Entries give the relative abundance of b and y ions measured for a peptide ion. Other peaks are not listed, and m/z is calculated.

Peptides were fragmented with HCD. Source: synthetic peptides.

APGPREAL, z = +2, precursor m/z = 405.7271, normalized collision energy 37
132.102 8 y1
169.097 6 b2
203.139 1 y2
293.171 2 y5++
304.661 4 b6++
370.208 15 y7++
488.283 3 y4
585.336 29 y5
608.315 7 b6
642.357 100 y6
739.410 15 y7

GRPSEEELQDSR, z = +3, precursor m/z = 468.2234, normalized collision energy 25
175.119 4 y1
214.130 9 b2
253.122 8 y4++
262.151 38 y2
264.132 3 b5++
309.664 16 y5++
328.654 14 b6++
377.178 48 y3
393.175 29 b7++
398.215 5 b4
449.717 29 b8++
505.237 100 y4
513.746 5 b9++
527.257 27 b5
595.270 2 y10++
618.321 43 y5
656.300 32 b6
747.363 12 y6
785.342 77 b7
876.406 2 y7
898.427 10 b8

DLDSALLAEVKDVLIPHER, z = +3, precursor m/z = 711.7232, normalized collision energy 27
175.119 8 y1
229.118 100 b2
269.640 14 y4++
326.182 4 y5++
344.145 10 b3
431.177 4 b4
432.259 2 y7++
502.214 6 b5
538.273 66 y4
553.819 2 y9++
603.354 4 y10++
615.298 6 b6
635.830 6 b12++
651.357 12 y5
667.875 4 y11++
685.364 4 b13++
703.394 20 y12++
728.383 6 b7
759.936 28 y13++
764.441 10 y6
799.420 2 b8
816.478 30 y14++
851.996 16 y15++
863.510 2 y7
895.512 26 y16++
978.537 6 y8
1027.531 2 b10
1106.632 2 y9
1270.652 8 b12
1369.721 6 b13
1482.805 6 b14

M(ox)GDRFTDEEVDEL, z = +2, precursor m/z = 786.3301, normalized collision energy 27
132.102 8 y1
205.064 2 b2
261.145 13 y2
320.091 2 b3
376.171 19 y3
420.171 5 b7++
475.240 6 y4
476.192 6 b4
484.693 26 b8++
549.214 90 b9++
598.748 19 b10++
604.282 1 y5
623.261 7 b5
656.262 61 b11++
720.783 7 b12++
724.308 17 b6
839.335 26 b7
968.378 36 b8
1097.420 100 b9
1196.489 73 b10
1311.516 45 b11
1440.558 10 b12